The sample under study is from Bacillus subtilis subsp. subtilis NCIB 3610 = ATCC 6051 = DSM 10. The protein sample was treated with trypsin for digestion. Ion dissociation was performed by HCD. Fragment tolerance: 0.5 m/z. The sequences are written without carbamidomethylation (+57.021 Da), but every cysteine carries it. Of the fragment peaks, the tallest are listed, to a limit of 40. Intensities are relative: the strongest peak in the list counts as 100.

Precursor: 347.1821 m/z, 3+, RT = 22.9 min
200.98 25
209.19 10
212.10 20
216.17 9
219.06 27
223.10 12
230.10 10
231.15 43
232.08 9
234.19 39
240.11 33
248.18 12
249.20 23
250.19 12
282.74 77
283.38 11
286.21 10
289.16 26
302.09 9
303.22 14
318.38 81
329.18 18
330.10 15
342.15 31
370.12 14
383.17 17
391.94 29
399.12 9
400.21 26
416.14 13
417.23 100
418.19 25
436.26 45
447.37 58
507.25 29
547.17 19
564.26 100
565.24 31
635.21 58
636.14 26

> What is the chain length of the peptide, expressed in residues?
8 amino acid residues.

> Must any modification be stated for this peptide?
No, none.

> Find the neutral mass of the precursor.
It is 1038.524 Da, since (m/z − 1.00728) × 3 gives that value.

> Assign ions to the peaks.
303.22 y2 | 417.23 y3 | 209.19 y3++ | 564.26 y4 | 282.74 y4++ | 635.21 y5 | 318.38 y5++ | 391.94 y6++ | 447.37 b7++ | 400.21 y3-NH3 | 418.19 y3 M+1 | 565.24 y4 M+1 | 636.14 y5 M+1

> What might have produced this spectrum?
EQFAFNRK [high]

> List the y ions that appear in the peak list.
y2, y3, y4, y5 and y6.

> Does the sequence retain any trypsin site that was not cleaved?
1 (after R7).